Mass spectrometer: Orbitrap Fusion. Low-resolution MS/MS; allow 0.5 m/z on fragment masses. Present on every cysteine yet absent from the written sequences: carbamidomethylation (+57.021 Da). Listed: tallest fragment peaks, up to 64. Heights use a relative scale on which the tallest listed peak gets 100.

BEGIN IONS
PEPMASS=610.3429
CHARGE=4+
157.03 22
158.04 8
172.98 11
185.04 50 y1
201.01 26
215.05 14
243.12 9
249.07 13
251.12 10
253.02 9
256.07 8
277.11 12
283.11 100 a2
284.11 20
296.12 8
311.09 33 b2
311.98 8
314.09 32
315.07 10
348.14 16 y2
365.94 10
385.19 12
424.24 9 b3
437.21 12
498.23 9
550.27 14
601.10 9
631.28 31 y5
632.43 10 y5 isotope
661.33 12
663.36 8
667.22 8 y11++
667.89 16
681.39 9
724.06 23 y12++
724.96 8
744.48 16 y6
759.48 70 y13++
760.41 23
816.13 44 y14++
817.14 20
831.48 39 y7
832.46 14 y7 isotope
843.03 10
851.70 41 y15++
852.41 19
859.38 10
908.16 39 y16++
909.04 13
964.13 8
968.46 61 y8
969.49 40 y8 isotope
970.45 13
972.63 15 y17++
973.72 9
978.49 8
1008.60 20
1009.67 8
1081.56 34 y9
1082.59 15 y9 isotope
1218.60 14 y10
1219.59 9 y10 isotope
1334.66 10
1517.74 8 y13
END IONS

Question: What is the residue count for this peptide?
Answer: The peptide is 21 residues long.

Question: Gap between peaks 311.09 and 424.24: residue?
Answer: The interval measures 113.15 and matches leucine or isoleucine (L/I), residue mass 113.08.

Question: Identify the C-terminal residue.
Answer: It is arginine (R).

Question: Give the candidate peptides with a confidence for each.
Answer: FYLAELALALDHLHSLGIIYR[Label:13C(6)15N(4)]
Confidence in the match: 0.99

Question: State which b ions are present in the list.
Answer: b2 and b3.

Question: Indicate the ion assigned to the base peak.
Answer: The identity of the m/z 283.11 peak is a2: the first 2 residues (FY), charge 1+, minus CO.